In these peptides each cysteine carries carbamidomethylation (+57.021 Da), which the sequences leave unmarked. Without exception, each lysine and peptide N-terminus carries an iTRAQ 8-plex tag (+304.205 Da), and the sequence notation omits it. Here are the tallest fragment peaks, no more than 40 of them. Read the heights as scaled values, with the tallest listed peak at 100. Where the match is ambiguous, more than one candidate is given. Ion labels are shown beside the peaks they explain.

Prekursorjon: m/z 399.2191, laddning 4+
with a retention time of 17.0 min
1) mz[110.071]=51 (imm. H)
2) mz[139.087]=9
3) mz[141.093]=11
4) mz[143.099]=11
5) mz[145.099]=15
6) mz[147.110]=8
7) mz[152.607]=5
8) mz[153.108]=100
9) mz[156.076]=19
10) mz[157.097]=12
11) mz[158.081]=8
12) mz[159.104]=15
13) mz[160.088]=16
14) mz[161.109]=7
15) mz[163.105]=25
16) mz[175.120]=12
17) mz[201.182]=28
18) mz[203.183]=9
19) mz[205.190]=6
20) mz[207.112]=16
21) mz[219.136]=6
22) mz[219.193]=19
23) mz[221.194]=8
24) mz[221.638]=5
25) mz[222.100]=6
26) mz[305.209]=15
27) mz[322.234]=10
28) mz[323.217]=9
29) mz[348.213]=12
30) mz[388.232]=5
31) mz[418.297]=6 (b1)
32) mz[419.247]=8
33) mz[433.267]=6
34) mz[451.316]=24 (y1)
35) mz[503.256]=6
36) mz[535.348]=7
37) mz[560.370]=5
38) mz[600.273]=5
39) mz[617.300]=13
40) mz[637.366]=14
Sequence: IENHQGCK, probability 90%
Formula: C53[13C]14H112N20[15N]2O20S | Cleavages seen: 2 of 7 | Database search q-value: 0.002 | Residues the ladder does not order: E2-C7

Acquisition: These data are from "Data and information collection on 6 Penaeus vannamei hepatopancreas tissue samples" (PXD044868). Sample source (organism): Penaeus vannamei. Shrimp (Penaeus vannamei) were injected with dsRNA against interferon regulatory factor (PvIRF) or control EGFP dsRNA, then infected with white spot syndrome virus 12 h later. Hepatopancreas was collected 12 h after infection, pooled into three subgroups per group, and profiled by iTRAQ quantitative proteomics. The peptides result from digestion with trypsin. MS used: Q Exactive HF.